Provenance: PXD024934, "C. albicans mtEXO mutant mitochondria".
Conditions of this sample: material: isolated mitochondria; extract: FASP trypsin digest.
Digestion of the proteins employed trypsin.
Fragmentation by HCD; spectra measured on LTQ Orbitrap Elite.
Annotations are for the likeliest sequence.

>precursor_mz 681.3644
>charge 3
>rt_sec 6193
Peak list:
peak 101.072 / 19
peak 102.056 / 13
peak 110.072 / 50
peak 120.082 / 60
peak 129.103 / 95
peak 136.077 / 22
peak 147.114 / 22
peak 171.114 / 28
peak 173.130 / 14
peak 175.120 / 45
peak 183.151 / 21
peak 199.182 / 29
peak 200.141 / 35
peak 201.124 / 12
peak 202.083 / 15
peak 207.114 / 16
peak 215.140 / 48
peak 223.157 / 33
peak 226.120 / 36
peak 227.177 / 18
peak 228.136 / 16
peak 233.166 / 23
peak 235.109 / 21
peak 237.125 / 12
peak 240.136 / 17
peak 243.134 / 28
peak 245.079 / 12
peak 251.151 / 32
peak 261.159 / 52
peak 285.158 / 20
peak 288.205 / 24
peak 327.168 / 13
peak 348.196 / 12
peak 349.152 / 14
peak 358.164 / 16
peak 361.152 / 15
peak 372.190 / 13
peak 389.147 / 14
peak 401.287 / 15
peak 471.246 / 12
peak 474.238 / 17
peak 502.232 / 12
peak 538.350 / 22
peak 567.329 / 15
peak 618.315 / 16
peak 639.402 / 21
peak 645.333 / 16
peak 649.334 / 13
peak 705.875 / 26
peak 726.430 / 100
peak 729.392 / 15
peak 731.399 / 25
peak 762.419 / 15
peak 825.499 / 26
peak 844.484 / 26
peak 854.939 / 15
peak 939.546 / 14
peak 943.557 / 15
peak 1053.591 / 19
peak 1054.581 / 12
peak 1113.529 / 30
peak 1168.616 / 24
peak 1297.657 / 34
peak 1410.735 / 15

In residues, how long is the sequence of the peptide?
It has 18 residues.

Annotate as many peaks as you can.
y1+ at 175.120, y2+ at 288.205, y3+ at 401.287, y4+ at 538.350, y5+ at 639.402, y6+ at 726.430, y7+ at 825.499, y8+ at 939.546, y9+ at 1053.591, y10+ at 1168.616, y11+ at 1297.657, y11++ at 649.334, y12+ at 1410.735, y12++ at 705.875, y13++ at 762.419, b2+ at 171.114, b3+ at 285.158, b4+ at 372.190, b5-NH3+ at 502.232, internal LL-CO at 199.182, internal NS at 202.083, internal SF-CO at 207.114, internal LE-CO at 215.140, internal HL-CO at 223.157, internal LL at 227.177, internal SF at 235.109, internal LE at 243.134, internal ED at 245.079, internal HL at 251.151, internal SFL at 348.196, internal NSF at 349.152, internal LED at 358.164, internal LLED at 471.246, immonium E at 102.056, immonium H at 110.072, immonium F at 120.082

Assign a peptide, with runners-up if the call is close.
LGNSFLLEDNNVSTHLIR - 0.99

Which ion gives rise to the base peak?
m/z 726.430 corresponds to y6+, i.e. the last 6 residues (STHLIR), charge 1+.

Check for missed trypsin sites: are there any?
None present.